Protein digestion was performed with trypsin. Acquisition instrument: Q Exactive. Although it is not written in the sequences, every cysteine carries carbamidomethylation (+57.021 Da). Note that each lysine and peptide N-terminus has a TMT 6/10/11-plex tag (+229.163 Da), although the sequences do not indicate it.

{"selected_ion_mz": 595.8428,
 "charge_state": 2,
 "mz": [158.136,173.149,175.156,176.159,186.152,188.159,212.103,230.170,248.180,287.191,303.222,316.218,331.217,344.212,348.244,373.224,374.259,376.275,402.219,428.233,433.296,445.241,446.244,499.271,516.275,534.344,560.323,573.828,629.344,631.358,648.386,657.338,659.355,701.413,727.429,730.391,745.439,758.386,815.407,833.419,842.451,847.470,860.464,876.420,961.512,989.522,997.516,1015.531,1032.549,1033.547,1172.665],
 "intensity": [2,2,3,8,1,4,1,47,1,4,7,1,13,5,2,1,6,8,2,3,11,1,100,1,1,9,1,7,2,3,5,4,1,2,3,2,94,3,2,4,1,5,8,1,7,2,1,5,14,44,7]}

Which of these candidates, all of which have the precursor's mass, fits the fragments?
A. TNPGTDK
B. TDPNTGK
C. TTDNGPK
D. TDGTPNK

TDPNTGK, option B. In terms of matched b and y ions, the counts are 4 for A, 12 for B, 4 for C and 7 for D.

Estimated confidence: 0.99
Peak annotations: 376.275 = y1 | 433.296 = y2 | 534.344 = y3 | 648.386 = y4 | 745.439 = y5 | 373.224 = y5++ | 860.464 = y6 | 331.217 = b1 | 446.244 = b2 | 657.338 = b4 | 758.386 = b5 | 815.407 = b6 | 631.358 = y4-NH3 | 727.429 = y5-H2O | 842.451 = y6-H2O | 428.233 = b2-H2O | 303.222 = a1 | 629.344 = a4 | 730.391 = a5 | 212.103 = int PN | 230.170 = intact tag